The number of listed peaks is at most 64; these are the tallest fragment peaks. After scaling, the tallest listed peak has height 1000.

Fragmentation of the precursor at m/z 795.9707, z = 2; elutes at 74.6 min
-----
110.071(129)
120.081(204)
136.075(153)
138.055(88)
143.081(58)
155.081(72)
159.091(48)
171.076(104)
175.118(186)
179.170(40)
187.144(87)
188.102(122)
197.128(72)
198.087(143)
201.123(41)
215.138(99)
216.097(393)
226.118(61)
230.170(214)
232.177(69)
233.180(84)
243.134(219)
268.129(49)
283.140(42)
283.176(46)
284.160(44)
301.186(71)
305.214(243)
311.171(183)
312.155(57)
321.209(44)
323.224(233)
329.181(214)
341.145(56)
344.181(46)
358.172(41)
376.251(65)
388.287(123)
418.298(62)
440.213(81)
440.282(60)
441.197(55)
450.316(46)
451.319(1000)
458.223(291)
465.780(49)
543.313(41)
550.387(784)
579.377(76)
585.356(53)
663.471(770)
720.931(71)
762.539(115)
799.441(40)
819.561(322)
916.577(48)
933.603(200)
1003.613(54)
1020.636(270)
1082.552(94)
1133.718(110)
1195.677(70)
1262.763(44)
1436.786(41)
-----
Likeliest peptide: NTLELSNGVIVK(tmtpro)
ID confidence: 99%
Also possible: none close
Modified residues: a TMTpro tag on K12; Chemical formula: C64[13C]7H124N16[15N]2O22; Mass error: -2.8 ppm; Cleavages seen: 10 of 11; Protein match: Apolipoprotein B-100 (APOB, P04114); Location: 2865-2876; Measured neutral mass: 1589.927 Da; Residues the ladder does not order: N1-T2
Matched peaks: y1 = 451.319, y2 = 550.387, y3 = 663.471, y4 = 762.539, y5 = 819.561, y6 = 933.603, y7 = 1020.636, y8 = 1133.718, y9 = 1262.763, b2 = 216.097, b3 = 329.181, b4 = 458.223, y6-NH3 = 916.577, y7-NH3 = 1003.613, b2-H2O = 198.087, b3-H2O = 311.171, b3-NH3 = 312.155, b4-H2O = 440.213, b4-NH3 = 441.197, a2 = 188.102, a3 = 301.186, int TL-CO = 187.144, int TL-H2O = 197.128, int LS = 201.123, int TL = 215.138, int LE = 243.134, int TLE = 344.181, int SNGV = 358.172, intact tag = 305.214

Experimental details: Species sampled: Homo sapiens. The peptides come from proteins digested with trypsin. Instrument used: Orbitrap Exploris 480. Fragmentation used: HCD.